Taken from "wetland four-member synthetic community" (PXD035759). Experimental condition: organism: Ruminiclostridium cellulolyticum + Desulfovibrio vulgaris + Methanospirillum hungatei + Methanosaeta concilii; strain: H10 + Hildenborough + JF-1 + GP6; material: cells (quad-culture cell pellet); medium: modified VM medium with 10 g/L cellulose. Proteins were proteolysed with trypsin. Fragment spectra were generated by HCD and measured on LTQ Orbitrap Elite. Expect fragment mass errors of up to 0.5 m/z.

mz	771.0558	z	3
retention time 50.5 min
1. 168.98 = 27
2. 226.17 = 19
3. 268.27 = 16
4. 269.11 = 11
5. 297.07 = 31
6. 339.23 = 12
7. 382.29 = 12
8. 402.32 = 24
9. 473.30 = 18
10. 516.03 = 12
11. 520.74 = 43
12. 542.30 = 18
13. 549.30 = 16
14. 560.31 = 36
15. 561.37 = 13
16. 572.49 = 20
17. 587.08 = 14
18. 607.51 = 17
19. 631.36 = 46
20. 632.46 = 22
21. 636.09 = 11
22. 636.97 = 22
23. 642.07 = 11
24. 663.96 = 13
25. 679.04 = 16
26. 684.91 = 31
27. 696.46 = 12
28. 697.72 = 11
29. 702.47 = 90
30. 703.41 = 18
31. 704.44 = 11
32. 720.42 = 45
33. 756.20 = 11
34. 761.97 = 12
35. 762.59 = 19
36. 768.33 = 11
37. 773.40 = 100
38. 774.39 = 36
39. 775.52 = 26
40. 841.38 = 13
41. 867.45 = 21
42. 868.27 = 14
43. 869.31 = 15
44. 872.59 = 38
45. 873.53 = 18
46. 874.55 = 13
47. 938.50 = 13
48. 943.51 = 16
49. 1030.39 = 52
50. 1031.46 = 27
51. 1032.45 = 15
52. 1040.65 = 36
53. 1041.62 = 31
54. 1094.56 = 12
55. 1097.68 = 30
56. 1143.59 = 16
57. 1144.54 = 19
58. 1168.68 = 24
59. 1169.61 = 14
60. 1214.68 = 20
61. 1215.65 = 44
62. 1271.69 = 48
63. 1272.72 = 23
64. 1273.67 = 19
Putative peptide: MGHPESEVYLAGPAVAAASAVAGR
Confidence: 99%
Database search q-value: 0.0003
From protein: 3-isopropylmalate dehydratase large subunit (leuC, B8I4G0)
Observed mass: 2310.146 Da
Identified fragments: {"402.32": "y4", "473.30": "y5", "560.31": "y6", "631.36": "y7", "702.47": "y8", "773.40": "y9", "872.59": "y10", "943.51": "y11", "520.74": "y12^2", "1097.68": "y13", "549.30": "y13^2", "1168.68": "y14", "768.33": "b7", "867.45": "b8", "1030.39": "b9", "516.03": "b9^2", "1143.59": "b10", "572.49": "b10^2", "1214.68": "b11", "1271.69": "b12", "684.91": "b13^2", "720.42": "b14^2", "1040.65": "y12 or b22^2", "561.37": "y6+i", "632.46": "y7+i", "703.41": "y8+i", "774.39": "y9+i", "868.27": "b8+i", "873.53": "y10+i", "1031.46": "b9+i", "1169.61": "y14+i", "1272.72": "b12+i"}